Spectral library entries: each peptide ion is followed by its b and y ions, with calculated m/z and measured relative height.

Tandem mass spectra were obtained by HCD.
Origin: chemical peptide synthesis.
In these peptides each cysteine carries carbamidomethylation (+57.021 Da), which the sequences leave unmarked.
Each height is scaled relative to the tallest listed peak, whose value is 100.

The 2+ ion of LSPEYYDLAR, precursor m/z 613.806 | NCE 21
201.123	4	b2
513.748	100	y8++
557.264	5	y9++
637.330	2	y5
800.394	2	y6
1026.489	5	y8

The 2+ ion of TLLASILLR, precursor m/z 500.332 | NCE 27
175.119	3	y1
215.139	63	b2
288.203	3	y2
328.223	15	b3
393.266	4	y7++
399.260	3	b4
401.287	7	y3
514.371	6	y4
601.403	36	y5
672.440	60	y6
785.524	100	y7
898.608	1	y8

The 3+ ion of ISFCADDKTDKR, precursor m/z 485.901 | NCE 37
175.119	25	y1
201.123	8	b2
303.214	100	y2
324.195	3	y5++
381.709	6	y6++
418.241	4	y3
439.222	4	y7++
474.741	7	y8++
519.289	10	y4
554.756	25	y9++
628.290	8	y10++
647.383	17	y5
671.806	12	y11++
762.410	13	y6
877.437	16	y7
948.474	22	y8
1108.505	12	y9

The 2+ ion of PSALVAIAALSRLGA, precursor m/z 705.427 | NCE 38
185.092	16	b2
256.129	92	b3
260.160	2	y3
369.213	59	b4
416.262	4	y4
468.282	15	b5
503.294	12	y5
539.319	16	b6
616.378	14	y6
652.403	3	b7
687.415	29	y7
758.452	62	y8
871.536	53	y9
942.573	100	y10
1041.641	54	y11
1154.726	14	y12
1225.763	9	y13
1312.795	10	y14

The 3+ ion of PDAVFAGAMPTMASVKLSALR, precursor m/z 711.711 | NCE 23
175.119	2	y1
213.087	12	b2
284.124	27	b3
383.193	43	b4
446.272	1	y4
530.261	19	b5
559.356	3	y5
601.298	22	b6
637.368	20	y12++
658.320	4	b7
687.451	2	y6
702.889	19	y13++
729.357	6	b8
738.407	13	y14++
766.918	77	y15++
802.437	65	y16++
844.431	3	b17++
860.397	4	b9
875.971	100	y17++
925.505	14	y18++
961.024	12	y19++
1018.537	6	y20++
1273.730	7	y12

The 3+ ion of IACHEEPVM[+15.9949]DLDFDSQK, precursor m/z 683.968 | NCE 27
147.113	6	y1
185.128	10	b2
275.171	3	y2
345.159	3	b3
362.203	20	y3
370.655	6	b6++
419.182	73	b7++
426.709	2	y7++
468.716	15	b8++
477.230	14	y4
482.218	5	b4
542.234	21	b9++
557.740	19	y9++
599.747	34	b10++
607.274	2	y10++
611.261	12	b5
624.299	37	y5
655.800	22	y11++
656.289	20	b11++
713.802	4	b12++
739.326	84	y6
740.303	100	b6
837.356	10	b7
852.410	23	y7
933.388	4	y15++
936.424	44	b8
967.437	50	y8
968.906	6	y16++
1083.460	4	b9
1114.472	35	y9
1198.487	11	b10
1213.541	2	y10
1310.593	1	y11